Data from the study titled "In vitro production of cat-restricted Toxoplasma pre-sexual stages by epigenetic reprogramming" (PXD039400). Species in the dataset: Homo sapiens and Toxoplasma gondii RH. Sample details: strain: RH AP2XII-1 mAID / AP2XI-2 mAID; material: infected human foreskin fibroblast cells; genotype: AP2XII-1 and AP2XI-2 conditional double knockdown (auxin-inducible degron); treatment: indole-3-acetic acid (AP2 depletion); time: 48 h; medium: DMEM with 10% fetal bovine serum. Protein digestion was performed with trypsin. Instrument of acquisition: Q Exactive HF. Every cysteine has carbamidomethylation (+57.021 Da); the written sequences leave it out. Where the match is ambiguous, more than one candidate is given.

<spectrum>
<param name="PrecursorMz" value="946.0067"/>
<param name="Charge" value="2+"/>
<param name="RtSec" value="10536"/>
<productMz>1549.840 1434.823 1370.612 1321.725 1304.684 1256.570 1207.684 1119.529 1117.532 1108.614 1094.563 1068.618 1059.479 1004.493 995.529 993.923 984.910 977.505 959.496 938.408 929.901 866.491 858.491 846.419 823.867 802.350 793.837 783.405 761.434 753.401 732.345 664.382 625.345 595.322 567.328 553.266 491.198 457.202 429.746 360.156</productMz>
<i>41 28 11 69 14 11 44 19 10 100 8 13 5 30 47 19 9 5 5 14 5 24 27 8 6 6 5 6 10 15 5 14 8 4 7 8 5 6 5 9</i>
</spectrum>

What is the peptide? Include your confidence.
NVQDLNVLEIQAELHR
Chance of being right: 99%

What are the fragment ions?
457.202 = b4+, 553.266 = b5-NH3+, 625.345 = y5+, 753.401 = y6+, 783.405 = b7+, 866.491 = y7+, 995.529 = y8+, 1108.614 = y9+, 1207.684 = y10+, 1304.684 = y11-NH3+, 1321.725 = y11+, 1434.823 = y12+, 1549.840 = y13+

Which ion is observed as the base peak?
At m/z 1108.614 the ion is y9+, which denotes the last 9 residues (LEIQAELHR), charge 1+.